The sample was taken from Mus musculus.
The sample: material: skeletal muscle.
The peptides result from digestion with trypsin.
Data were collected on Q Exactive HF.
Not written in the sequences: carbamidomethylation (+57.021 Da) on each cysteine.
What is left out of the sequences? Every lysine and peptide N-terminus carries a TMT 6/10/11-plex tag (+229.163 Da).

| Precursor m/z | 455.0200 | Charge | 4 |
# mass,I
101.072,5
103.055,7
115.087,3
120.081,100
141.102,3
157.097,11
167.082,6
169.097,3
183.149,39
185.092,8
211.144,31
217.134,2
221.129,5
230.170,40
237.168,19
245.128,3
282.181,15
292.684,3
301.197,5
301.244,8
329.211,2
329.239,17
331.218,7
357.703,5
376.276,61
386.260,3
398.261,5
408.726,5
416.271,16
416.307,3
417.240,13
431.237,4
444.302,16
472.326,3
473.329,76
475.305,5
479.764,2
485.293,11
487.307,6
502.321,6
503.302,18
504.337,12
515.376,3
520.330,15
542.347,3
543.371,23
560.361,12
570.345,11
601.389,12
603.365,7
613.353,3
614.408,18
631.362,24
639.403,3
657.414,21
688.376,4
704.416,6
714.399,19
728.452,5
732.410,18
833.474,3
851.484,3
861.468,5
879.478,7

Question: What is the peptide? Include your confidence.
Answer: VSSQTFPLAPSPK (confident, 99%)

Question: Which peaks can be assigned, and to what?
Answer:
101.07,immonium Q
120.08,immonium F
141.10,int. AP-CO
157.10,int. PS-CO
167.08,int. PS-H2O
169.10,int. AP
183.15,int. PL-CO
185.09,int. PS
211.14,int. PL
217.13,int. FP-CO
230.17,whole tag
237.17,y2++
245.13,int. FP
282.18,int. PLA
301.24,a1
329.21,y4++
329.24,b1
376.28,y1
398.26,b2-H2O
416.27,b2
473.33,y2
475.31,a3
485.29,b3-H2O
503.30,b3
542.35,y3-H2O
560.36,y3
603.37,a4
613.35,b4-H2O
631.36,b4
639.40,y4-H2O
657.41,y4
704.42,a5
714.40,b5-H2O
728.45,y5
732.41,b5
851.48,a6
861.47,b6-H2O
879.48,b6